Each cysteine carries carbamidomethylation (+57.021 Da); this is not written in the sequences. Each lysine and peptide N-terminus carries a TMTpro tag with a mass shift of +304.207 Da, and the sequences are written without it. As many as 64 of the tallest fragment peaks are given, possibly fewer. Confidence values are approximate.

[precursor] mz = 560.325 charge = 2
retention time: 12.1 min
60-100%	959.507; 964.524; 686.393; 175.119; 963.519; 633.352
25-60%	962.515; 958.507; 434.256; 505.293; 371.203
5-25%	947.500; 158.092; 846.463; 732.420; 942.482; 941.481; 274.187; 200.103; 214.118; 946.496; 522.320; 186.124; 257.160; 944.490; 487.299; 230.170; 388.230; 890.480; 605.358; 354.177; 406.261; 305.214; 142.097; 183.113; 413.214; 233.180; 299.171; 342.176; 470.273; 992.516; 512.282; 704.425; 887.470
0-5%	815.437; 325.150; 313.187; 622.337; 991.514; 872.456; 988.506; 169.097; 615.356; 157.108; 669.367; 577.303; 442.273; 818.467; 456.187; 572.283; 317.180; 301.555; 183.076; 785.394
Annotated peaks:
| m/z | ion |
|---|---|
| 175.119 | y1 +R |
| 274.187 | y2 +V |
| 388.230 | y3 +N |
| 487.299 | y4 +V |
| 615.356 | y5 +Q |
| 686.393 | y6 +A |
| 434.256 | b1 +E |
| 505.293 | b2 +A |
| 633.352 | b3 +Q |
| 732.420 | b4 +V |
| 846.463 | b5 +N |
| 157.108 | y1-H2O |
| 158.092 | y1-NH3 |
| 257.160 | y2-NH3 |
| 371.203 | y3-NH3 |
| 470.273 | y4-NH3 |
| 669.367 | y6-NH3 |
| 406.261 | a1 |
| 605.358 | a3 |
| 704.425 | a4 |
| 818.467 | a5 |
| 186.124 | int. VN-CO |
| 200.103 | int. AQ |
| 214.118 | int. VN |
| 299.171 | int. AQV |
| 313.187 | int. VNV |
| 342.176 | int. QVN |
| 413.214 | int. AQVN |
| 305.214 | cleaved tag |
Possible peptides:
1) EAQVNVR | almost certain
Mods: only the fixed ones; Intensity explained: 49%; Backbone bonds with an ion: 6 of 6; Neutral mass: 1118.635 Da

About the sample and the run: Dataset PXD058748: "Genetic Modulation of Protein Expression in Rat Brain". This one is from Rattus norvegicus. Conditions of this sample: material: whole brain. The peptides result from digestion with trypsin. Mass spectrometer Orbitrap Fusion, fragmentation HCD.